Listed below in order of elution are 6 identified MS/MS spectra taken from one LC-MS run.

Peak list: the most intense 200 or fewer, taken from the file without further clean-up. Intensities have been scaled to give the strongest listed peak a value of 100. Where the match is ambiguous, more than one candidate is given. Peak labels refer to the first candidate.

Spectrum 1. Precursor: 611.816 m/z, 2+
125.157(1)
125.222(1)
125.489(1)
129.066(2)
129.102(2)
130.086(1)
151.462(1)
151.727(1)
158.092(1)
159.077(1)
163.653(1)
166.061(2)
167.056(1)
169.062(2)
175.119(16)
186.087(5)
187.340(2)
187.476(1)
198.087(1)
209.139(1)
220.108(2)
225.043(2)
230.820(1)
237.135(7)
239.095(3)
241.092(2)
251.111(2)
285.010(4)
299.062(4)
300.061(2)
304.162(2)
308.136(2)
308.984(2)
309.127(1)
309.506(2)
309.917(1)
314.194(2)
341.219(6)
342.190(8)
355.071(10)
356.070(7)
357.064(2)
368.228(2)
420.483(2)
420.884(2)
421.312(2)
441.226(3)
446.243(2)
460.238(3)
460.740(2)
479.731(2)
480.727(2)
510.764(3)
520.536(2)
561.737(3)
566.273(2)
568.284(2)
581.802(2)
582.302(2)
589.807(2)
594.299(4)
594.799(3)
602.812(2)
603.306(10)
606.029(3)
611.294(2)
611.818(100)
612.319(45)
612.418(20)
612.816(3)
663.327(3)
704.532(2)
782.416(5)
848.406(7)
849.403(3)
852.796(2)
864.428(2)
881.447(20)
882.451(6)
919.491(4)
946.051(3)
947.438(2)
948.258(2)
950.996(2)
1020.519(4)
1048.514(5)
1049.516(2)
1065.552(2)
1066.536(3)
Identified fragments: 175.119 is y(1) +R, 304.162 is y(2) +E, 881.447 is y(7), 186.087 is b(2) +GQ, 342.190 is b(3) +R, 568.284 is b(5) +PE, 782.416 is b(7) +TL, 460.238 is b(8)^2 +H, 1048.514 is b(9) +E, 864.428 is y(7)-NH3, 1020.519 is y(8)-NH3, 510.764 is y(8)-NH3^2, 169.062 is b(2)-NH3, 158.092 is a(2), 314.194 is a(3), 602.812 is p-H2O^2, 603.306 is p-NH3^2, 611.818 is p^2, 460.740 is b(8)^2 isotope, 612.319 is p^2 isotope, 612.816 is p^2 2nd isotope, 882.451 is y(7) isotope, 1049.516 is b(9) isotope
Peptide candidates:
#1 GQRPETLHER (99%)

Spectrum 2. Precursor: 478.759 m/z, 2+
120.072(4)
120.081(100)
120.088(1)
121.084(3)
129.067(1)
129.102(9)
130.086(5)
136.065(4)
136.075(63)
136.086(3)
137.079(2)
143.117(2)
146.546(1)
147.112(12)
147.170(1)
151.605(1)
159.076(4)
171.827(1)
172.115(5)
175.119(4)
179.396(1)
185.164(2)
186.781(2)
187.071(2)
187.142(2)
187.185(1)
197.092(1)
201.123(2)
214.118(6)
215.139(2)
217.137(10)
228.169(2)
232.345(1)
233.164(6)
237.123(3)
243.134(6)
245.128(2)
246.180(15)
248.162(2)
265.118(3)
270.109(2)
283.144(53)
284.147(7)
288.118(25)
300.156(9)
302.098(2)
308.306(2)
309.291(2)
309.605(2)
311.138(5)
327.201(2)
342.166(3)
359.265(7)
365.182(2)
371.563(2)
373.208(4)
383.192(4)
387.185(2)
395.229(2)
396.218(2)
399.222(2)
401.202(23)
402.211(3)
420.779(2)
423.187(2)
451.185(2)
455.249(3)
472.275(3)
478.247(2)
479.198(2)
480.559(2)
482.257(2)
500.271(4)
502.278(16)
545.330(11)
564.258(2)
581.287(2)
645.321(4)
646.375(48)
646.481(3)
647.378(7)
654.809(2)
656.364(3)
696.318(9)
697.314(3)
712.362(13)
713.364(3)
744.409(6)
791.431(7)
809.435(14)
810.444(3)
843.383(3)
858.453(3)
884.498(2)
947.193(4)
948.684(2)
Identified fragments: 147.112 is y(1) +K, 246.180 is y(2) +V, 359.265 is y(3) +L, 545.330 is y(5) +GE, 646.375 is y(6) +T, 809.435 is y(7) +Y, 311.138 is b(2) +FY, 129.102 is y(1)-H2O, 130.086 is y(1)-NH3, 228.169 is y(2)-H2O, 791.431 is y(7)-H2O, 396.218 is y(7)-H2O^2, 283.144 is a(2), 159.076 is int. TG, 187.071 is int. GE, 215.139 is int. EL-CO, 237.123 is int. YT-CO, 243.134 is int. EL, 265.118 is int. YT, 270.109 is int. TGE-H2O, 288.118 is int. TGE, 300.156 is int. GEL, 399.222 is int. GELV, 401.202 is int. TGEL, 120.081 is imm(F), 136.075 is imm(Y), 121.084 is imm(F) isotope, 137.079 is imm(Y) isotope, 284.147 is a(2) isotope, 647.378 is y(6) isotope, 810.444 is y(7) isotope
Peptide candidates:
#1 FYTGELVK (99%)

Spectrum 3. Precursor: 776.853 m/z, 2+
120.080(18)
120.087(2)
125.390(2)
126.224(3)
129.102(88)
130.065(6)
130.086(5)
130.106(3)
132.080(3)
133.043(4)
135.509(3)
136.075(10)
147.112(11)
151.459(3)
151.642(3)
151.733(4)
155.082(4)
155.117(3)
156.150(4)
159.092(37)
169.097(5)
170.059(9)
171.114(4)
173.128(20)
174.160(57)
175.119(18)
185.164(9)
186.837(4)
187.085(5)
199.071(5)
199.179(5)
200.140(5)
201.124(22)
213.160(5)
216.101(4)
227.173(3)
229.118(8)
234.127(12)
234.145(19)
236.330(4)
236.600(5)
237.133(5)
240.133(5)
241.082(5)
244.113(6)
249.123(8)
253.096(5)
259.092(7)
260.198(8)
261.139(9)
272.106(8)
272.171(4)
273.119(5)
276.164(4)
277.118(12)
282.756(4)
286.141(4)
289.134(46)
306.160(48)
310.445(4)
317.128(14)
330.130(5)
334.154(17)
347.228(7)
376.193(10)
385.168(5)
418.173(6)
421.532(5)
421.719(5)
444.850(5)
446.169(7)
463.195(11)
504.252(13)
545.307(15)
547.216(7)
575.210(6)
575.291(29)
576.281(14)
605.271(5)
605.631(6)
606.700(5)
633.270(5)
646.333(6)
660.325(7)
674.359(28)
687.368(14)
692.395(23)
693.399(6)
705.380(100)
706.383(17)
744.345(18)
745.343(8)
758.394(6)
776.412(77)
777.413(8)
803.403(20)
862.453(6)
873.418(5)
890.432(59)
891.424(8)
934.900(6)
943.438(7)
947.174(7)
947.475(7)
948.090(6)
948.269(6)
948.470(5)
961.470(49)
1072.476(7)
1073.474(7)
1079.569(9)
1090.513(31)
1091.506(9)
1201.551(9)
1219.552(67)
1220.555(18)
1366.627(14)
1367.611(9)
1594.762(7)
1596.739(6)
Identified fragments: 175.119 is y(1) +R, 376.193 is y(3) +SN, 504.252 is y(4) +Q, 575.291 is y(5) +A, 674.359 is y(6) +V, 803.403 is y(7) +E, 890.432 is y(8) +S, 961.470 is y(9) +A, 1090.513 is y(10) +E, 1219.552 is y(11) +E, 1366.627 is y(12) +F, 334.154 is b(2) +WF, 463.195 is b(3) +E, 873.418 is y(8)-NH3, 1201.551 is y(11)-H2O, 306.160 is a(2), 330.130 is int. EEA, 120.080 is imm(F), 159.092 is imm(W), 1220.555 is y(11) isotope
Peptide candidates:
#1 WFEEASEVAQSNR (99%)

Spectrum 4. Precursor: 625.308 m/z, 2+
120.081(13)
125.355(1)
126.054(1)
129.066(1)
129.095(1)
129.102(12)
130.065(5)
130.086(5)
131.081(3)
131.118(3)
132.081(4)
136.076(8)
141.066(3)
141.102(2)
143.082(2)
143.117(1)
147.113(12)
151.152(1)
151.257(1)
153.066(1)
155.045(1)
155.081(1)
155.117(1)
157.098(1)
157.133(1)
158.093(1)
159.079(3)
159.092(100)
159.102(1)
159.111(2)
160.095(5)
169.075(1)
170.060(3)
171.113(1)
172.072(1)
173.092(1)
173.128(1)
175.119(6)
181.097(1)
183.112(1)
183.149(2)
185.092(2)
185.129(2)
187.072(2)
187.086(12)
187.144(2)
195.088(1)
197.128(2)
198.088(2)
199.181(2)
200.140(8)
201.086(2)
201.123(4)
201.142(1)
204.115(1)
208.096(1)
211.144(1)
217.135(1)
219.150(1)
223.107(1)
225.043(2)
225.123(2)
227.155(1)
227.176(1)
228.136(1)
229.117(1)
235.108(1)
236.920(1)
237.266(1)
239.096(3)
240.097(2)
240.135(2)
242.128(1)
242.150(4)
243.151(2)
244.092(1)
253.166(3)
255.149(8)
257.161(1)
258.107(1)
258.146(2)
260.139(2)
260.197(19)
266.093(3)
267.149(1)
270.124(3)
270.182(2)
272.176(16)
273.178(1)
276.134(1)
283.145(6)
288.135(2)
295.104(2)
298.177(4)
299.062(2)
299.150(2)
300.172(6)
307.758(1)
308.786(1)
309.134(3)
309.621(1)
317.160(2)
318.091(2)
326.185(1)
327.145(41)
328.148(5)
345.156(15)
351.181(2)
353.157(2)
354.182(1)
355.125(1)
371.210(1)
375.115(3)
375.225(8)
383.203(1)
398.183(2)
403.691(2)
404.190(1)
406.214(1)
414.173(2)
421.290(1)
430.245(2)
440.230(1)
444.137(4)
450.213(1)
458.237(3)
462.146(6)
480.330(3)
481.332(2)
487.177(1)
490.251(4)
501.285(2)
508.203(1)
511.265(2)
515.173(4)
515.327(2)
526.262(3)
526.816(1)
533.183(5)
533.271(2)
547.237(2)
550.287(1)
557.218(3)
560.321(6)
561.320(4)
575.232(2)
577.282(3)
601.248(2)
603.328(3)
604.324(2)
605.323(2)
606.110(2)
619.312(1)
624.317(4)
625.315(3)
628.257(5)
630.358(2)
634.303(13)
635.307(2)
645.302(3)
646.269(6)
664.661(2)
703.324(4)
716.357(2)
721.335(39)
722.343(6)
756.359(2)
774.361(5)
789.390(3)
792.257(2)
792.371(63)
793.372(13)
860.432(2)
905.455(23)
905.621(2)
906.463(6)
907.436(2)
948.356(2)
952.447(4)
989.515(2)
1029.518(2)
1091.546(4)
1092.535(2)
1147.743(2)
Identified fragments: 147.113 is y(1) +K, 260.197 is y(2) +L, 375.225 is y(3) +D, 490.251 is y(4) +D, 577.282 is y(5) +S, 634.303 is y(6) +G, 721.335 is y(7) +S, 792.371 is y(8) +A, 905.455 is y(9) +L, 1091.546 is y(10) +W, 159.079 is b(2) +GT, 345.156 is b(3) +W, 458.237 is b(4) +L, 129.102 is y(1)-H2O, 130.086 is y(1)-NH3, 703.324 is y(7)-H2O, 774.361 is y(8)-H2O, 141.066 is b(2)-H2O, 327.145 is b(3)-H2O, 440.230 is b(4)-H2O, 511.265 is b(5)-H2O, 131.081 is a(2), 317.160 is a(3), 430.245 is a(4), 157.133 is int. LA-CO, 185.129 is int. LA, 201.123 is int. DL-CO, 229.117 is int. DL, 260.139 is int. TW-CO, 270.124 is int. TW-H2O, 272.176 is int. WL-CO, 288.135 is int. TW, 300.172 is int. WL, 318.091 is int. SDD, 371.210 is int. WLA, 375.115 is int. GSDD, 159.092 is imm(W), 160.095 is imm(W) isotope, 273.178 is int. WL-CO isotope, 328.148 is b(3)-H2O isotope, 635.307 is y(6) isotope, 722.343 is y(7) isotope, 793.372 is y(8) isotope, 906.463 is y(9) isotope
Peptide candidates:
#1 GTWLASGSDDLK (99%)

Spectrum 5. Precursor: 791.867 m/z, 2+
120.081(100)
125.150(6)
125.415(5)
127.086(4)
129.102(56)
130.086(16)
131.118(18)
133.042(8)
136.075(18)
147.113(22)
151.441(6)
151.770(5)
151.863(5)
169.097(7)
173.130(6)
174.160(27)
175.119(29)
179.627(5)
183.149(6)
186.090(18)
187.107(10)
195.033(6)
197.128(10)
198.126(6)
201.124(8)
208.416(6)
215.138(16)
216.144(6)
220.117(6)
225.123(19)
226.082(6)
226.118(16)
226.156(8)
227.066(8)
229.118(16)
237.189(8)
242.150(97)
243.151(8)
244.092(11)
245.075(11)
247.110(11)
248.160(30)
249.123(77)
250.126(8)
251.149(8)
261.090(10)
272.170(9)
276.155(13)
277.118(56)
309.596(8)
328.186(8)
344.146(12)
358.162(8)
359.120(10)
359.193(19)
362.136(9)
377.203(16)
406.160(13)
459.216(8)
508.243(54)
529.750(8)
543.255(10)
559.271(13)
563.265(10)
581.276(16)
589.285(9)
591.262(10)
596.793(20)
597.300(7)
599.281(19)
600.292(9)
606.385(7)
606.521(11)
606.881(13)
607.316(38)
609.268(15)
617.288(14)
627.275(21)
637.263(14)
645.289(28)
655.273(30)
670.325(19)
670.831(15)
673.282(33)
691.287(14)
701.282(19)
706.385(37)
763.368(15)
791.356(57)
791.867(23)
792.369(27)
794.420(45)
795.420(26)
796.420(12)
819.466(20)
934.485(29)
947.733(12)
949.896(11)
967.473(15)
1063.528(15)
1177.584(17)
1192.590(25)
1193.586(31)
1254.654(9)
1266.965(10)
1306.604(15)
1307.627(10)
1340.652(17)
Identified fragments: 147.113 is y(1) +K, 248.160 is y(2) +T, 377.203 is y(3) +E, 508.243 is y(4) +M, 607.316 is y(5) +V, 706.385 is y(6) +V, 819.466 is y(7) +I, 934.485 is y(8) +D, 1063.528 is y(9) +E, 1177.584 is y(10) +N, 589.285 is y(10)^2, 1306.604 is y(11) +E, 277.118 is b(2) +FE, 406.160 is b(3) +E, 129.102 is y(1)-H2O, 130.086 is y(1)-NH3, 359.193 is y(3)-H2O, 645.289 is y(11)-NH3^2, 249.123 is a(2), 791.867 is p^2, 328.186 is int. DIV, 358.162 is int. EDI, 359.120 is int. NED, 362.136 is int. MET, 120.081 is imm(F), 250.126 is a(2) isotope, 792.369 is p^2 isotope
Peptide candidates:
#1 FEENEDIVVMETK (99%)

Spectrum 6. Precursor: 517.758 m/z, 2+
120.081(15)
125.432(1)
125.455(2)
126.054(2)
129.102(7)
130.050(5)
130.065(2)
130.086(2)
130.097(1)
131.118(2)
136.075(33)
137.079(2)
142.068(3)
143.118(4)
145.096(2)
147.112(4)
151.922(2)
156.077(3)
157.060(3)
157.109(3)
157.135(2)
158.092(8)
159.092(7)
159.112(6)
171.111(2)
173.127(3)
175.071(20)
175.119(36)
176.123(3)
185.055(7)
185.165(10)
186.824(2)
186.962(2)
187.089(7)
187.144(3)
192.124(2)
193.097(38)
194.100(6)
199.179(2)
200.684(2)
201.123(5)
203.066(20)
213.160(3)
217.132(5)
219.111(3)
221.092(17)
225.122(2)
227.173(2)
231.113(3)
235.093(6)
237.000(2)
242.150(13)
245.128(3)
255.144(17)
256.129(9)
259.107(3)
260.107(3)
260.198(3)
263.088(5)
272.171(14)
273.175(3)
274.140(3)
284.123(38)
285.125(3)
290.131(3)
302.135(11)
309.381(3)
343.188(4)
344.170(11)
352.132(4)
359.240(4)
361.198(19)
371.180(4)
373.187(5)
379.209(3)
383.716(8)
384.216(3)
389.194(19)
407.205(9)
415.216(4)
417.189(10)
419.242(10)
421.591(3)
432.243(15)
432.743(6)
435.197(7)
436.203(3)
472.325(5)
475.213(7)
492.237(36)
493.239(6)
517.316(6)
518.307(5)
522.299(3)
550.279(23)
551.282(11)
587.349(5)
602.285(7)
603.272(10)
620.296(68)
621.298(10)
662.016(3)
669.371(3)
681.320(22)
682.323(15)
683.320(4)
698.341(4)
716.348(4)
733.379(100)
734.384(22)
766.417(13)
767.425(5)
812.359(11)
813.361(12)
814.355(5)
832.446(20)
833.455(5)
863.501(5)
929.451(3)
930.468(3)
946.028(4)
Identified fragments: 175.119 is y(1) +R, 361.198 is y(2) +W, 492.237 is y(3) +M, 620.296 is y(4) +Q, 733.379 is y(5) +L, 832.446 is y(6) +V, 203.066 is b(2) +DS, 302.135 is b(3) +V, 415.216 is b(4) +L, 157.109 is y(1)-H2O, 158.092 is y(1)-NH3, 343.188 is y(2)-H2O, 344.170 is y(2)-NH3, 475.213 is y(3)-NH3, 602.285 is y(4)-H2O, 603.272 is y(4)-NH3, 716.348 is y(5)-NH3, 185.055 is b(2)-H2O, 284.123 is b(3)-H2O, 175.071 is a(2), 274.140 is a(3), 185.165 is int. VL-CO, 213.160 is int. VL, 242.150 is int. LQ, 260.107 is int. QM, 373.187 is int. LQM, 159.092 is imm(W), 176.123 is y(1) isotope, 285.125 is b(3)-H2O isotope, 493.239 is y(3) isotope, 621.298 is y(4) isotope, 734.384 is y(5) isotope, 833.455 is y(6) isotope
Peptide candidates:
#1 DSVLQMWR (99%)

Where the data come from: Species of origin: Homo sapiens. Doxycycline-induced (1 µg/mL, 24 h) tagged SLC in HEK 293 cells; NP-40 lysis, StrepTactin pulldown, SDS elution, SP3 trypsin/Lys-C digestion, C18 stage-tip; label-free nano-LC-MS/MS on Q Exactive with 50 cm C18 column. Conditions of this sample: strain: HEK 293 Jump In T-REx; material: cells; genotype: overexpression of strep-HA-tagged SLC15A3; treatment: doxycycline induction; dose: 1 µg/mL doxycycline; time: 24 h induction; medium: high-glucose DMEM with 10% FBS; extract: StrepTactin affinity purification. enzyme=trypsin. Tandem mass spectra were obtained on Q Exactive by means of HCD fragmentation.